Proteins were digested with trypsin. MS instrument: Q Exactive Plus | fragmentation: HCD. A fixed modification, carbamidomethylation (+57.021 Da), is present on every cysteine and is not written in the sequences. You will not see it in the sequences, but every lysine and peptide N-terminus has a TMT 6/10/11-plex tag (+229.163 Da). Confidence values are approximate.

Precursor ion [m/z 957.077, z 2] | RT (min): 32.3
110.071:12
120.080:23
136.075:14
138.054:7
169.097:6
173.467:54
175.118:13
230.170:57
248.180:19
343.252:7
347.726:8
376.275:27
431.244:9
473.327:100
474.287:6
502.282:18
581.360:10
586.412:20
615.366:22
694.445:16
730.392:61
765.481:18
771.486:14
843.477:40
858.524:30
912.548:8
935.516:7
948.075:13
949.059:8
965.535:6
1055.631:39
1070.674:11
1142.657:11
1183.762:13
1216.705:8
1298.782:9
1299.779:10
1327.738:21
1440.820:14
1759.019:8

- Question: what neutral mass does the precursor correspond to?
  With 1.00728 as the proton mass, (m/z − 1.00728) × 2 = 1912.139 Da.

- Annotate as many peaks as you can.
  230.17 -> whole tag; 376.28 -> y(1); 431.24 -> b(2); 473.33 -> y(2); 474.29 -> a(3); 502.28 -> b(3); 586.41 -> y(3); 615.37 -> b(4); 730.39 -> b(5); 771.49 -> y(5); 843.48 -> b(6); 858.52 -> y(6); 948.08 -> p-18^2; 1055.63 -> b(8); 1070.67 -> y(8); 1142.66 -> b(9); 1183.76 -> y(9); 1298.78 -> y(10); 1299.78 -> y(10) iso1; 1327.74 -> b(11); 1440.82 -> b(12)

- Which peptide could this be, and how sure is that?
  SNAIDLLVSGQLPK (almost certain, 99%)

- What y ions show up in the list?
  y1, y2, y3, y5, y6, y8, y9 and y10.

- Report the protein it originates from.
  Putative bifunctional purine biosynthesis protein (CTHT_0057880, G0SCN7, Chaetomium thermophilum), residues 488 to 501.

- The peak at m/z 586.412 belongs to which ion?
  Peak at m/z 586.412, assigned y(3): the last 3 residues (LPK), charge 1+.